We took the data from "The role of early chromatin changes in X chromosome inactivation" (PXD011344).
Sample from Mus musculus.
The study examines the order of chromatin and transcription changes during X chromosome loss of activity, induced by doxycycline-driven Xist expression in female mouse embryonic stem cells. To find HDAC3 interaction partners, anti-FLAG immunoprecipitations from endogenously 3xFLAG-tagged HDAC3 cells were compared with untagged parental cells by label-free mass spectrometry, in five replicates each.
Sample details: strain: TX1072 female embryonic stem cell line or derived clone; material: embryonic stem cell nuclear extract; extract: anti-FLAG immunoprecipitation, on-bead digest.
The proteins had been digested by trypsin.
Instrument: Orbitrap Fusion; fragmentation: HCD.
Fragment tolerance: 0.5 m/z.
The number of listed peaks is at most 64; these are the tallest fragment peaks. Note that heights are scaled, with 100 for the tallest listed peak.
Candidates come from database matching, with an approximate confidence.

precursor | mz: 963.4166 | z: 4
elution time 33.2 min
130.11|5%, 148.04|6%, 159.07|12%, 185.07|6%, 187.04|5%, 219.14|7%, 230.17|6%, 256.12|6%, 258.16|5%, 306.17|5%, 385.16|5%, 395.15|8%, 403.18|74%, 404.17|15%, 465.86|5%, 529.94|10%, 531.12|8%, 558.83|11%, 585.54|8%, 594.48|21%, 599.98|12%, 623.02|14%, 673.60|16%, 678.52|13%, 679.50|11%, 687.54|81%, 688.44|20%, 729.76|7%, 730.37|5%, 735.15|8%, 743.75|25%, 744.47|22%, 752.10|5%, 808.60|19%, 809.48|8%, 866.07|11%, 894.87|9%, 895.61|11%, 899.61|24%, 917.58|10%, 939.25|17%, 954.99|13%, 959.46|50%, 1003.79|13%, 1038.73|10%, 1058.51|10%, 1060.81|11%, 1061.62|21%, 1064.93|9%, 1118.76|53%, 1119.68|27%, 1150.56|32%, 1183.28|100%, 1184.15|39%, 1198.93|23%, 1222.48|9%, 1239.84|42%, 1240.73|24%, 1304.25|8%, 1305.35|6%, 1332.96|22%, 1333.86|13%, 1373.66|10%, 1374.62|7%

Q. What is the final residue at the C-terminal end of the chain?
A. Residue: glutamate (E).

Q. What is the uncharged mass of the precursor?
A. From (m/z − 1.00728) × 4 we get 3849.637 Da.

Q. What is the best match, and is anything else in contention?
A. WAHDKFSGEEGEIEDDESGTENREEKDSLQPSAE
Confidence: 99%

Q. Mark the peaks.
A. 148.04 is y1; 219.14 is y2; 306.17 is y3; 403.18 is y4; 752.10 is y13(2+); 895.61 is y16(2+); 939.25 is y17(2+); 1003.79 is y18(2+); 1060.81 is y19(2+); 1118.76 is y20(2+); 1183.28 is y21(2+); 1239.84 is y22(2+); 1304.25 is y23(2+); 1332.96 is y24(2+); 1222.48 is y33(3+); 258.16 is b2; 395.15 is b3; 1058.51 is b9; 529.94 is b9(2+); 594.48 is b10(2+); 623.02 is b11(2+); 1373.66 is b12; 687.54 is b12(2+); 743.75 is b13(2+); 808.60 is b14(2+); 866.07 is b15(2+); 1150.56 is b30(3+); 130.11 is y1-H2O; 385.16 is y4-H2O; 230.17 is a2; 159.07 is Imm-W; 404.17 is y4 M+1

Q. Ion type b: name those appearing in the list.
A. b2, b3, b9, b10, b11, b12, b13, b14, b15 and b30.